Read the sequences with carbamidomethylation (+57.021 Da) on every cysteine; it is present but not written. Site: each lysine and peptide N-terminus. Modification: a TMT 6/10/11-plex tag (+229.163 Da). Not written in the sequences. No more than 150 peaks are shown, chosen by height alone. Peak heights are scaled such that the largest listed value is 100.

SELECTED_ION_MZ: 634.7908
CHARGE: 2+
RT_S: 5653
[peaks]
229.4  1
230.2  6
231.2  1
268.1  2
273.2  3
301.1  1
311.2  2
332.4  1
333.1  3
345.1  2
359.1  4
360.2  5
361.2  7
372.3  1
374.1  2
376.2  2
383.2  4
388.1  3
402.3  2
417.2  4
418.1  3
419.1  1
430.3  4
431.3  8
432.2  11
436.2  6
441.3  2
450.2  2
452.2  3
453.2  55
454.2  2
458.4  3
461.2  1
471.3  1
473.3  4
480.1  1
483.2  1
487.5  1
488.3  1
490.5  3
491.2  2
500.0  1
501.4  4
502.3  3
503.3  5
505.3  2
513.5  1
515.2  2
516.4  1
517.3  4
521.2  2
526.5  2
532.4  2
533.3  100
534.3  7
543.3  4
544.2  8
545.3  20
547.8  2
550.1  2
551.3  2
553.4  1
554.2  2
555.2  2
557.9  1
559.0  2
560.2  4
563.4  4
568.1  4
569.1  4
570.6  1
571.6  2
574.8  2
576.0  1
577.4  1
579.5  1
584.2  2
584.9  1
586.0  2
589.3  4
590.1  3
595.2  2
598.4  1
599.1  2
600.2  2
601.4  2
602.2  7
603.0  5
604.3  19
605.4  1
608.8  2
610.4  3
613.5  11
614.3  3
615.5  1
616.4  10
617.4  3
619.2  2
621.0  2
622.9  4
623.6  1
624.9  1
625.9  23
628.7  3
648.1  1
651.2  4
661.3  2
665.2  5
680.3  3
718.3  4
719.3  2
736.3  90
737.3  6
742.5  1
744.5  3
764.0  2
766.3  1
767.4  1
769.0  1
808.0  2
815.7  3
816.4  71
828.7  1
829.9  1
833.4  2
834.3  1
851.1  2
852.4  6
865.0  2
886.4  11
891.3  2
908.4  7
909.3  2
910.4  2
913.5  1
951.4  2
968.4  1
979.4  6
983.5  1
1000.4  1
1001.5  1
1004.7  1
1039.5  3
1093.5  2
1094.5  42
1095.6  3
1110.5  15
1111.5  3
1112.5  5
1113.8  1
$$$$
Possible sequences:
#1 MGDAPDYDR, 99%
Mods: only the fixed ones; Monoisotopic mass: 1267.5706 Da; Error: -2.8 ppm; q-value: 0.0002; Order taken from the database: G2-D3, P5-D6
Annotated peaks: 453.2: y3 | 665.2: y5 | 736.3: y6 | 908.4: y8 | 361.2: b1 | 533.3: b3 | 604.3: b4 | 816.4: b6 | 979.4: b7 | 1094.5: b8 | 718.3: y6-18 | 625.9: parent-18(2+) | 454.2: y3 isotope | 534.3: b3 isotope | 605.4: b4 isotope | 737.3: y6 isotope | 909.3: y8 isotope | 1095.6: b8 isotope

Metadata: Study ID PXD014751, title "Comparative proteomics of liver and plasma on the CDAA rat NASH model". The sample under study is from Rattus norvegicus. Recorded for this sample: strain: Han Wistar (RjHan:WI); time: 12 weeks on diet; diet: CDAA and CSAA animals mixed in one TMT plex. Digestion was done with trypsin. Fragmentation: CID; instrument: Orbitrap Fusion Lumos. Low-resolution MS/MS; allow 0.5 m/z on fragment masses.